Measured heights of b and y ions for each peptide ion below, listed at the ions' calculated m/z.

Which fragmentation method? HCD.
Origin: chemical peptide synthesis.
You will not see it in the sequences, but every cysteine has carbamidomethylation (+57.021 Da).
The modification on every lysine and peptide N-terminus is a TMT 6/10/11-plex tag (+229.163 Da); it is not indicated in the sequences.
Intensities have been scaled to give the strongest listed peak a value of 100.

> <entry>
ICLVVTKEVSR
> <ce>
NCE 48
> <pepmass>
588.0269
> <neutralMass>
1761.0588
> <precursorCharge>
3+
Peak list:
175.119(78%) [y1]
262.151(17%) [y2]
343.254(100%) [b1]
361.219(37%) [y3]
474.787(4%) [y6^2]
490.262(10%) [y4]
503.285(97%) [b2]
524.322(7%) [y7^2]
573.856(6%) [y8^2]
616.369(60%) [b3]
630.398(3%) [y9^2]
636.909(4%) [b7^2]
701.431(5%) [b8^2]
710.413(8%) [y10^2]
715.437(46%) [b4]
814.506(15%) [b5]
847.520(3%) [y5]
915.553(4%) [b6]
1047.636(10%) [y7]
1146.704(7%) [y8]
1259.788(4%) [y9]
1419.819(3%) [y10]

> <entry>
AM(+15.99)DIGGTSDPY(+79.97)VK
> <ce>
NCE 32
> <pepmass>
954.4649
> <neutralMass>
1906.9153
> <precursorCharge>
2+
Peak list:
301.207(7%) [b1]
376.276(23%) [y1]
448.243(3%) [b2]
475.344(4%) [y2]
563.270(16%) [b3]
676.354(7%) [b4]
733.375(3%) [b5]
790.397(2%) [b6]
815.427(100%) [y4]
891.444(4%) [b7]
930.453(3%) [y5]
978.476(2%) [b8]
1017.486(3%) [y6]
1093.503(48%) [b9]
1118.533(2%) [y7]
1175.555(2%) [y8]
1232.576(6%) [y9]
1345.660(6%) [y10]
1460.687(1%) [y11]
1532.654(3%) [b12]

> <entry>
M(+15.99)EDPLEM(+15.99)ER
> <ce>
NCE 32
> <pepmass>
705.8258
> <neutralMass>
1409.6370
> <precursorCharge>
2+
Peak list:
175.119(32%) [y1]
304.162(4%) [y2]
377.206(8%) [b1]
451.197(8%) [y3]
506.248(4%) [b2]
621.275(88%) [b3]
790.376(100%) [y6]
831.412(8%) [b5]
905.403(4%) [y7]
960.455(12%) [b6]
1034.446(4%) [y8]

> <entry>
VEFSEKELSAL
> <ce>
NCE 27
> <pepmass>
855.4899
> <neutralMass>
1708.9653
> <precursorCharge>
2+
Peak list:
329.239(26%) [b1]
458.281(22%) [b2]
589.845(10%) [b6^2]
605.350(6%) [b3]
654.366(42%) [b7^2]
692.382(5%) [b4]
710.908(72%) [b8^2]
754.424(82%) [b9^2]
789.943(100%) [b10^2]
821.424(10%) [b5]
889.556(11%) [y6]
1018.598(2%) [y7]
1105.630(6%) [y8]
1252.699(9%) [y9]
1381.741(11%) [y10]

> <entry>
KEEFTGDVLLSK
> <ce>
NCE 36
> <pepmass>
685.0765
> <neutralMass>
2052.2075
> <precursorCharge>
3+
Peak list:
294.218(1%) [b1^2]
358.739(5%) [b2^2]
376.276(11%) [y1]
423.260(14%) [b3^2]
463.308(32%) [y2]
496.794(8%) [b4^2]
547.318(6%) [b5^2]
575.829(5%) [b6^2]
576.392(27%) [y3]
587.428(2%) [b1]
633.343(100%) [b7^2]
669.379(3%) [y10^2]
682.877(38%) [b8^2]
689.476(20%) [y4]
716.471(1%) [b2]
739.419(24%) [b9^2]
788.544(11%) [y5]
795.961(6%) [b10^2]
839.477(2%) [b11^2]
845.513(2%) [b3]
903.571(2%) [y6]
960.593(6%) [y7]
992.582(1%) [b4]
1061.640(4%) [y8]
1208.709(3%) [y9]
1265.678(9%) [b7]
1337.751(1%) [y10]
1364.746(3%) [b8]
1466.794(1%) [y11]
1477.830(2%) [b9]
1590.914(1%) [b10]

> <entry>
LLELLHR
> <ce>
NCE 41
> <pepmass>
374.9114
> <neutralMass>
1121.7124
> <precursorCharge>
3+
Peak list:
156.593(9%) [y2^2]
175.119(60%) [y1]
213.135(2%) [y3^2]
312.178(33%) [y2]
343.254(100%) [b1]
425.262(24%) [y3]
456.338(52%) [b2]
538.346(7%) [y4]
585.381(34%) [b3]
667.389(2%) [y5]
698.465(1%) [b4]

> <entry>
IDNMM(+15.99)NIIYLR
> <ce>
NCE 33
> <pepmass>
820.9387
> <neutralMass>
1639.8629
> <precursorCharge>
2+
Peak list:
175.119(73%) [y1]
288.203(12%) [y2]
343.254(46%) [b1]
451.266(12%) [y3]
458.281(100%) [b2]
564.350(12%) [y4]
572.324(19%) [b3]
677.434(4%) [y5]
703.365(23%) [b4]
791.477(12%) [y6]
850.400(8%) [b5]
964.443(15%) [b6]
1077.527(12%) [b7]
1183.596(12%) [y9]
1190.611(8%) [b8]
1298.623(8%) [y10]
1353.674(4%) [b9]
1466.758(4%) [b10]

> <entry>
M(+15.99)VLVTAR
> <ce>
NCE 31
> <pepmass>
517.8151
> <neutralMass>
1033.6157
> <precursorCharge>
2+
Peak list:
175.119(100%) [y1]
246.156(5%) [y2]
347.204(4%) [y3]
377.206(14%) [b1]
446.272(5%) [y4]
476.274(13%) [b2]
559.356(20%) [y5]
589.358(30%) [b3]
658.425(35%) [y6]
688.427(32%) [b4]
789.474(23%) [b5]
860.511(13%) [b6]

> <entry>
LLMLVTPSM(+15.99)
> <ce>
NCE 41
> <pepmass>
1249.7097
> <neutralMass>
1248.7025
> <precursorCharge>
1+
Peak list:
166.053(3%) [y1]
253.085(5%) [y2]
343.254(65%) [b1]
350.138(4%) [y3]
456.338(87%) [b2]
587.379(100%) [b3]
700.463(45%) [b4]
799.531(9%) [b5]
900.579(1%) [b6]

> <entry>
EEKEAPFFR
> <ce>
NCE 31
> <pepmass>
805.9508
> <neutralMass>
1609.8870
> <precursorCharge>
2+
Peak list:
175.119(67%) [y1]
322.187(6%) [y2]
359.213(21%) [b1]
487.782(5%) [b4^2]
488.255(19%) [b2]
523.300(17%) [b5^2]
562.327(38%) [y7^2]
566.309(32%) [y4]
571.827(7%) [b6^2]
626.848(53%) [y8^2]
637.346(100%) [y5]
645.361(26%) [b7^2]
718.895(37%) [b8^2]
766.388(12%) [y6]
845.513(16%) [b3]
974.556(86%) [b4]
1045.593(39%) [b5]
1123.646(20%) [y7]
1252.689(19%) [y8]
1289.714(11%) [b7]
1436.783(43%) [b8]